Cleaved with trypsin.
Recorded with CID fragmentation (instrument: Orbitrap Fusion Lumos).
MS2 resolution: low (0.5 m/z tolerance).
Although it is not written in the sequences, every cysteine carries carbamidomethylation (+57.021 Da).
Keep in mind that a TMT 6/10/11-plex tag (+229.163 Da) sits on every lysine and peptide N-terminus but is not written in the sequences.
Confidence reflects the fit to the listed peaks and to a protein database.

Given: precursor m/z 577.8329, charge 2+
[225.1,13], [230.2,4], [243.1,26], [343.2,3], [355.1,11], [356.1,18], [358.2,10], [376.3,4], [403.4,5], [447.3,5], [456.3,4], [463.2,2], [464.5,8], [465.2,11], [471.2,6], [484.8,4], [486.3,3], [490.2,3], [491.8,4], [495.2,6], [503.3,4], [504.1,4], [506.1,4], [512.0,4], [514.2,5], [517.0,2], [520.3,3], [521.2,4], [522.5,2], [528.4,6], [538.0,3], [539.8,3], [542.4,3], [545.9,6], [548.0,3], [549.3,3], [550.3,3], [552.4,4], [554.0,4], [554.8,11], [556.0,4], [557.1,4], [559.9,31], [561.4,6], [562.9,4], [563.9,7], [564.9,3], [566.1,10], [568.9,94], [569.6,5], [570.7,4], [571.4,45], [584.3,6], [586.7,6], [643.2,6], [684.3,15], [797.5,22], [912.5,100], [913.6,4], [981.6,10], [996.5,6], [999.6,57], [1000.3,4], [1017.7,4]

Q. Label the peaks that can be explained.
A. 243.1 y2 +SH, 358.2 y3 +D, 471.2 y4 +L, 584.3 y5 +L, 343.2 b1 +L, 456.3 b2 +I, 571.4 b3 +D, 684.3 b4 +L, 797.5 b5 +L, 912.5 b6 +D, 999.6 b7 +S, 225.1 y2-H2O, 981.6 b7-H2O, 568.9 precursor-H2O++, 913.6 b6 13C

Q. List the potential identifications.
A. LIDLLDSH
Confidence: confident, 99%
Also possible: nothing close

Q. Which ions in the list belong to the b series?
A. b1, b2, b3, b4, b5, b6 and b7.